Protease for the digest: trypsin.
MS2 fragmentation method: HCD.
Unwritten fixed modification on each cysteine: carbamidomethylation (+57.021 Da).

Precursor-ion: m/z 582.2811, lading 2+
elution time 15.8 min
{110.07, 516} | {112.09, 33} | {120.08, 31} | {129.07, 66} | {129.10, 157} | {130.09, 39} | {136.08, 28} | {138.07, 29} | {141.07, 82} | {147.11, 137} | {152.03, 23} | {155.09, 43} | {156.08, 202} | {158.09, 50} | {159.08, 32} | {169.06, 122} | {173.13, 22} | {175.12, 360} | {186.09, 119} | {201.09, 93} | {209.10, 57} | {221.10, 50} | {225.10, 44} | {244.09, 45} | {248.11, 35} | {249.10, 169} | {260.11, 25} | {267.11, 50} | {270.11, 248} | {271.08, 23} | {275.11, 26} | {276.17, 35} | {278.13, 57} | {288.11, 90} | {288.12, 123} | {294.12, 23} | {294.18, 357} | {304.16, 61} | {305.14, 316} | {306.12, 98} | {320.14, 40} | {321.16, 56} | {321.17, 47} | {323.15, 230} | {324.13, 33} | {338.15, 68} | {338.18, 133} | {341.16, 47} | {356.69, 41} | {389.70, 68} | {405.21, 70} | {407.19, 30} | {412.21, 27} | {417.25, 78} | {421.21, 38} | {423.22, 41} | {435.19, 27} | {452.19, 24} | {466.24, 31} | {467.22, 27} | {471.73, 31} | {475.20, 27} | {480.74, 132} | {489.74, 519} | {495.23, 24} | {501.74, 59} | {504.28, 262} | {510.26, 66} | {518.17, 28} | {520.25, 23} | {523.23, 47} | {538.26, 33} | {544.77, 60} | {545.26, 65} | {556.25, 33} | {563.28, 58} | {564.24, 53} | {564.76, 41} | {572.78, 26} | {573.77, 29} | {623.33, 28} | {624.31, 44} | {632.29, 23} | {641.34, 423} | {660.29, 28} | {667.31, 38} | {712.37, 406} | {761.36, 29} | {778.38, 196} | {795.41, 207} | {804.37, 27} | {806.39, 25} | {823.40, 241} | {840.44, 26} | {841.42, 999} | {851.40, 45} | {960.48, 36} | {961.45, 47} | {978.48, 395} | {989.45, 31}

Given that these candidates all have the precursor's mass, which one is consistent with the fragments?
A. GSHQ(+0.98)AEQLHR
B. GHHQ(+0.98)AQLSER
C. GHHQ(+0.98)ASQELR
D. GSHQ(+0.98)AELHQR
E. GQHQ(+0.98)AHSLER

Result: E, GQHQ(+0.98)AHSLER. b and y ions matched: 5 for A, 6 for B, 4 for C, 5 for D and 19 for E.

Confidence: 99%
Matched peaks: 110.07 imm. H | 112.09 imm. R-17 | 158.09 a2 | 169.06 b2-17 | 175.12 y1 | 186.09 b2 | 201.09 int Q(+0.98)A | 209.10 int AH | 225.10 int HS | 267.11 int HQ(+0.98) | 304.16 y2 | 305.14 b3-18 | 306.12 b3-17 | 321.17 y5^2 | 323.15 b3 | 338.15 int HQ(+0.98)A | 338.18 int HSL | 356.69 y6^2 | 412.21 y7-18^2 | 417.25 y3 | 421.21 y7^2 | 452.19 b4 | 467.22 int HSLE | 475.20 int HQ(+0.98)AH | 480.74 y8-18^2 | 489.74 y8^2 | 495.23 b9^2 | 504.28 y4 | 523.23 b5 | 544.77 y9-18^2 | 545.26 y9-17^2 | 573.77 precursor-17^2 | 623.33 y5-18 | 624.31 y5-17 | 632.29 a6 | 641.34 y5 | 660.29 b6 | 712.37 y6 | 823.40 y7-18 | 841.42 y7 | 961.45 y8-17 | 978.48 y8 | 989.45 b9